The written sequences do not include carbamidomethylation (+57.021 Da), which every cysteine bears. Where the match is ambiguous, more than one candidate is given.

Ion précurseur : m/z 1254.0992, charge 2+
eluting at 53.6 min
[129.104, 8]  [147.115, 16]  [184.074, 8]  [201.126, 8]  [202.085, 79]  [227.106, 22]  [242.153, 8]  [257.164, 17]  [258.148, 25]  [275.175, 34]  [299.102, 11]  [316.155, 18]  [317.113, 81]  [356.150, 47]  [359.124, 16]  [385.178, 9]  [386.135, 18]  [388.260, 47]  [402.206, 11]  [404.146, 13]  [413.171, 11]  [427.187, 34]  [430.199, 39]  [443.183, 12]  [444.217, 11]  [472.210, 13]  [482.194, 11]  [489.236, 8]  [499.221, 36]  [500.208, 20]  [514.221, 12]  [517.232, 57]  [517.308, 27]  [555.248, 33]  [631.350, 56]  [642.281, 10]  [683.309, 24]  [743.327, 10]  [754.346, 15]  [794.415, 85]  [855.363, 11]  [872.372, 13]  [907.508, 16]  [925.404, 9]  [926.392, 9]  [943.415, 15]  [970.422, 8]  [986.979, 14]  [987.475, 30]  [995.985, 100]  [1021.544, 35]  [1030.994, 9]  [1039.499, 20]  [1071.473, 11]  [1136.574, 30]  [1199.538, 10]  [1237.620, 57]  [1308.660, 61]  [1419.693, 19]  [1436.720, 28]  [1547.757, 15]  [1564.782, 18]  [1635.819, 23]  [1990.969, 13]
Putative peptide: NSDLSPEEAQQATDNIYNELQK - 0.99
Molecular formula: C104H163N29O43
Precursor error: +15.1 ppm
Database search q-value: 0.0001
Protein's organism: Carnobacterium maltaromaticum
Neutral mass: 2506.184 Da
Explained peaks: 995.985 y17²⁺ | 794.415 y6 | 317.113 b3 | 202.085 b2 | 1308.660 y11 | 517.232 b5 | 1237.620 y10 | 631.350 y5 | 356.150 int PEE | 388.260 y3 | 430.199 b4 | 499.221 b5-H2O | 1021.544 y8 | 427.187 int PEEA | 275.175 y2 | 555.248 int PEEAQ | 987.475 y17-NH3²⁺ | 1136.574 y9 | 1436.720 y12 | 517.308 y4 | 258.148 y2-NH3 | 683.309 int PEEAQQ | 1635.819 y14 | 227.106 int PE | 500.208 b5-NH3 | 1039.499 y18²⁺ | 1419.693 y12-NH3 | 316.155 int SDL | 1564.782 y13 | 257.164 y2-H2O | 147.115 y1 | 907.508 y7 | 1547.757 y13-NH3 | 943.415 b9 | 986.979 y17-H2O²⁺ | 872.372 b8 | 1990.969 y17 | 443.183 int SPEE | 299.102 b3-H2O | 413.171 b4-NH3 | 1071.473 b10 | 444.217 int TDNI | 402.206 a4 | 1199.538 b11 | 743.327 b7 | 926.392 b9-NH3 | 925.404 b9-H2O | 1030.994 y18-NH3²⁺ | 184.074 b2-H2O | 201.126 int LS | 242.153 int LQ | 489.236 a5 | 129.104 y1-H2O

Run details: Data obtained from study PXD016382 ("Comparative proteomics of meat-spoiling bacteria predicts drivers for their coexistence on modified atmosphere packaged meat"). Recorded for this sample: material: bacterial cells; medium: meat simulation medium; time: exponential growth phase. The digestion used trypsin. Spectra from Q Exactive HF-X, fragmentation method HCD.